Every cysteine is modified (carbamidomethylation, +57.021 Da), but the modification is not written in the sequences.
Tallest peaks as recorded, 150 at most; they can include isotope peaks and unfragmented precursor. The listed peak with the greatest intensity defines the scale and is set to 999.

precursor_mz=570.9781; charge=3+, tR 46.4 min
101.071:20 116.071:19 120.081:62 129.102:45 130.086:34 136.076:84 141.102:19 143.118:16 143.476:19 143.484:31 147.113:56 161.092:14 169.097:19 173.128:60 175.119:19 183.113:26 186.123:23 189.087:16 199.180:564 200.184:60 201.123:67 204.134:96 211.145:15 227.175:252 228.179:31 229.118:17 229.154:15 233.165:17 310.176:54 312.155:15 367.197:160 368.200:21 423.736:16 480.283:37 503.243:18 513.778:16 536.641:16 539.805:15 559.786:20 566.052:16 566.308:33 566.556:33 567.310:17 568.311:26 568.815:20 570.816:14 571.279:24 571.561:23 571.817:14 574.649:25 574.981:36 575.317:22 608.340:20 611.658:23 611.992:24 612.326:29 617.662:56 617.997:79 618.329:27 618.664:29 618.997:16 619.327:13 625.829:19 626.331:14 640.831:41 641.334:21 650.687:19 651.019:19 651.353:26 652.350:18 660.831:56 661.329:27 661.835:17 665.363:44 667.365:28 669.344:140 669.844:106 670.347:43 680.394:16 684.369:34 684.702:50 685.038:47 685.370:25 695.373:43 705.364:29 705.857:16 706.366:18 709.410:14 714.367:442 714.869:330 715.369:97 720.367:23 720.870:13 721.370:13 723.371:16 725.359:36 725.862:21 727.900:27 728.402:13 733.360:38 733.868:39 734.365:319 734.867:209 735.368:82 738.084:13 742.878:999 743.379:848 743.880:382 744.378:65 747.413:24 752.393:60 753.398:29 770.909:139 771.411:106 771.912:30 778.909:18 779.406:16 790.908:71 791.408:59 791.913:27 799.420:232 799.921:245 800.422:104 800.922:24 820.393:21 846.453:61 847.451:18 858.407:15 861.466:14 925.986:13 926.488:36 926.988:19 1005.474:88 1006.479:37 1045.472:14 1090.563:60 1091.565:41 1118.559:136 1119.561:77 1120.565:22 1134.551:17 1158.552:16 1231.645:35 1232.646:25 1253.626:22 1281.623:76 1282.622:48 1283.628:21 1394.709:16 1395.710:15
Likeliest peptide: no confident match

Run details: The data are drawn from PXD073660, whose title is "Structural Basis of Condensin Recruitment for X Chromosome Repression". Source organism: Caenorhabditis elegans. Sample details: treatment: BS3 cross-linking; dose: 0.5 mM BS3; extract: in-gel trypsin digest of cross-linked bands. The peptides result from digestion with trypsin. The mass spectrometer was Orbitrap Ascend.